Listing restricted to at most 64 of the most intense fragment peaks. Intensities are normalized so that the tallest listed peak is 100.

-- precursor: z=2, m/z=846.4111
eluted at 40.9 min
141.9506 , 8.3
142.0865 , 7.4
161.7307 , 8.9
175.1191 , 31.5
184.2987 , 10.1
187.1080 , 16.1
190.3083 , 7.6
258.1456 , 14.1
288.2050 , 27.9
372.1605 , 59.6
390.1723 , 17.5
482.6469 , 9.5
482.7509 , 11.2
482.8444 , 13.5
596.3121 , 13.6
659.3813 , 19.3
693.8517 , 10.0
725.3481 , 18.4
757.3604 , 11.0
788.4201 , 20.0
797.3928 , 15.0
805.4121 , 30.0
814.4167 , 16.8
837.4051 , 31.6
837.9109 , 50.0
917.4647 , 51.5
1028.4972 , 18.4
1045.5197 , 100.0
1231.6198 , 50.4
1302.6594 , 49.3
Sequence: ELM[+15.9949]AK[+58.0055]QEELEEIR [leaning, 75%]
Peaks accounted for: y1 (175.1191); int AK[+58.0055] (258.1456); y2 (288.2050); b3-18 (372.1605); b3 (390.1723); y5 (659.3813); y11^2+ (725.3481); b6-18 (757.3604); y6 (788.4201); p-64^2+ (814.4167); p-18^2+ (837.4051); p-17^2+ (837.9109); y7 (917.4647); y8-17 (1028.4972); y8 (1045.5197); y9 (1231.6198); y10 (1302.6594)

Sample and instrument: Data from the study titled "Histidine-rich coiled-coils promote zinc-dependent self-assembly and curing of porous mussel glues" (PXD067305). The sample was prepared from Mytilus edulis. The peptides result from digestion with trypsin. Source instrument: Orbitrap Fusion.